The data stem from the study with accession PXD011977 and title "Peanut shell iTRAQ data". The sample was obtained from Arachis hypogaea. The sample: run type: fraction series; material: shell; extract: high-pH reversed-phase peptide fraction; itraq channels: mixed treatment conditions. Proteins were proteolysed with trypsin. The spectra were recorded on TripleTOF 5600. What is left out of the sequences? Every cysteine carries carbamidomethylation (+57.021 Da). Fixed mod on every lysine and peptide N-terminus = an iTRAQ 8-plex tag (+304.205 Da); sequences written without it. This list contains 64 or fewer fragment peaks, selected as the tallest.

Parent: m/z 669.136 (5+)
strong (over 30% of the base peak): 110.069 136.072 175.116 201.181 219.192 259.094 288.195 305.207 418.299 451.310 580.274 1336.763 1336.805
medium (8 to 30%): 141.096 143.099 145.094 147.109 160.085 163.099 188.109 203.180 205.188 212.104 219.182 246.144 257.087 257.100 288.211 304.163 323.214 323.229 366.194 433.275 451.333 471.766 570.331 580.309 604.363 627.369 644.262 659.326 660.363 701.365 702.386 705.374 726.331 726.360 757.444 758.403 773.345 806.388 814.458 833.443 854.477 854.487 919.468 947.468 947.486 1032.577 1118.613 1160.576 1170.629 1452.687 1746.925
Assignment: REDQNPDYEPTELAFHAVAPPGTVDLR
Conf.: 90%
Runners-up: n/a
Mods: only the fixed ones
Molecular formula: C140[13C]7H225N40[15N]O48
Calculated mass: 3340.6631 Da
Share of listed intensity explained: 19%
Backbone bonds with an ion: 10 of 26
Observed mass: 3340.644 Da
Residues whose order the peaks leave open: R1-D3, P6-D7, Y8-E9, P10-V18, G22-T23, V24-L26
Peaks accounted for:
110.069  imm(H)
175.116  y1
580.274  b7^2
660.363  y6
705.374  b3
726.331  b9^2
806.388  b18^3
833.443  b4
854.477  y8
947.468  b23^3
947.486  b5